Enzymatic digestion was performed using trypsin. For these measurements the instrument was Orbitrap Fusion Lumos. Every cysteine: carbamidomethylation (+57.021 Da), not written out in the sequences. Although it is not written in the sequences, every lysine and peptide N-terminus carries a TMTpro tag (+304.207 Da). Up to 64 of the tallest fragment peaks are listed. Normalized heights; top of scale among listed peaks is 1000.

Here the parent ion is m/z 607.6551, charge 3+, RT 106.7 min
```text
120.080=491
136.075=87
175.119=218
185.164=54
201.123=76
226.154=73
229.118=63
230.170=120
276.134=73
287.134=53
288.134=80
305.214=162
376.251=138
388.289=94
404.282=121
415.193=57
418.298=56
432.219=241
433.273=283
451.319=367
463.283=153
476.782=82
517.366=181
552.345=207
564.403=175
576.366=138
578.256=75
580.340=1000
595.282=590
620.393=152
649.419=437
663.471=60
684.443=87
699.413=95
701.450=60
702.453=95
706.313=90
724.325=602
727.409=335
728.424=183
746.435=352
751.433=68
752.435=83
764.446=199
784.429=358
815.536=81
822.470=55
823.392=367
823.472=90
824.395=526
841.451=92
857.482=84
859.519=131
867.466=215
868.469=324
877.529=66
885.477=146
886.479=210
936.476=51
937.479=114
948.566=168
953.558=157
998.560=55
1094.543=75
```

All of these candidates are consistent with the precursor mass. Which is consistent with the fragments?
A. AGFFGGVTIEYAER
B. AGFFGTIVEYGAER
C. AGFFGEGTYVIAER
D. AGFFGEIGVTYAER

It's B: AGFFGTIVEYGAER. Number of matched b and y ions: 8 for A, 14 for B, 7 for C and 7 for D.

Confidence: 99%
Assignments:
imm(F): 120.080
imm(Y): 136.075
y1: 175.119
internal-VE-CO: 201.123
internal-VE: 229.118
y2-NH3: 287.134
intact tag: 305.214
b1: 376.251
y4-NH3: 415.193
y4: 432.219
b2: 433.273
a3: 552.345
y5-NH3: 578.256
b3: 580.340
y5: 595.282
a4: 699.413
y6-H2O: 706.313
y6: 724.325
b4: 727.409
b5: 784.429
y7: 823.392
a6: 857.482
b6-H2O: 867.466
b6: 885.477
y8: 936.476
b7: 998.560
y10: 1094.543